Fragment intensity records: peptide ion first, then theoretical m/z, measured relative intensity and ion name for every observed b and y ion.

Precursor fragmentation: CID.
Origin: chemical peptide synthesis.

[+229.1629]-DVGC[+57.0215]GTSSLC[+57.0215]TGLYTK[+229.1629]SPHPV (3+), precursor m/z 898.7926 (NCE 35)
1. 345.20	31 b1
2. 352.20	7 y3
3. 444.27	14 b2
4. 449.25	7 y4
5. 501.29	10 b3
6. 536.28	7 y5
7. 579.33	7 y8++
8. 635.87	10 y9++
9. 661.32	21 b4
10. 664.38	14 y10++
11. 714.91	14 y11++
12. 718.34	17 b5
13. 794.92	17 y12++
14. 819.39	34 b6
15. 851.46	59 y13++
16. 906.42	10 b7
17. 938.50	7 y15++
18. 989.02	3 y16++
19. 993.45	24 b8
20. 994.59	38 y7
21. 1017.53	7 y17++
22. 1080.05	79 b16++
23. 1097.55	7 y18++
24. 1106.53	31 b9
25. 1123.56	100 b17++
26. 1126.06	17 y19++
27. 1157.65	31 y8
28. 1172.09	10 b18++
29. 1175.59	28 y20++
30. 1240.62	69 b19++
31. 1266.57	10 b10
32. 1270.74	31 y9
33. 1327.76	10 y10
34. 1367.61	7 b11
35. 1424.63	14 b12
36. 1428.80	7 y11
37. 1537.72	7 b13
38. 1588.84	3 y12

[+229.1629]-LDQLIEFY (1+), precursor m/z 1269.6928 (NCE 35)
1. 458.28	27 b2
2. 586.34	25 b3
3. 699.42	45 b4
4. 812.51	57 b5
5. 941.55	100 b6
6. 1088.62	85 b7

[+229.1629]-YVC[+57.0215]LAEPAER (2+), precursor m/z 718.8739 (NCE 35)
1. 301.15	3 y5++
2. 375.20	3 y3
3. 393.23	18 b1
4. 472.25	80 y4
5. 473.23	19 y8++
6. 492.30	15 b2
7. 522.76	4 y9++
8. 601.29	6 y5
9. 652.33	30 b3
10. 672.33	13 y6
11. 765.42	15 b4
12. 785.42	10 y7
13. 836.45	24 b5
14. 945.45	22 y8
15. 965.50	100 b6
16. 1044.51	22 y9
17. 1062.55	5 b7
18. 1133.59	4 b8
19. 1262.63	20 b9

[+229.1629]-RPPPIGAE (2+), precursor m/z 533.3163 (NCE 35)
1. 219.10	6 y2
2. 276.12	5 y3
3. 339.22	18 b4++
4. 386.27	70 b1
5. 389.20	2 y4
6. 395.76	23 b5++
7. 424.27	39 b6++
8. 459.79	66 b7++
9. 483.32	14 b2
10. 486.26	16 y5
11. 580.38	1 b3
12. 583.31	15 y6
13. 677.43	3 b4
14. 680.36	100 y7
15. 790.51	13 b5
16. 847.54	10 b6
17. 918.57	6 b7

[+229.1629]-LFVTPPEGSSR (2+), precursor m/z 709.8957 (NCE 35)
1. 262.15	1 y2
2. 316.65	2 y6++
3. 343.25	50 b1
4. 406.20	48 y4
5. 490.32	60 b2
6. 535.25	2 y5
7. 589.39	68 b3
8. 632.30	6 y6
9. 690.44	100 b4
10. 729.35	86 y7
11. 787.49	3 b5
12. 830.40	65 y8
13. 929.47	52 y9
14. 1013.59	33 b7
15. 1070.61	4 b8
16. 1076.54	88 y10
17. 1157.64	4 b9
18. 1244.67	6 b10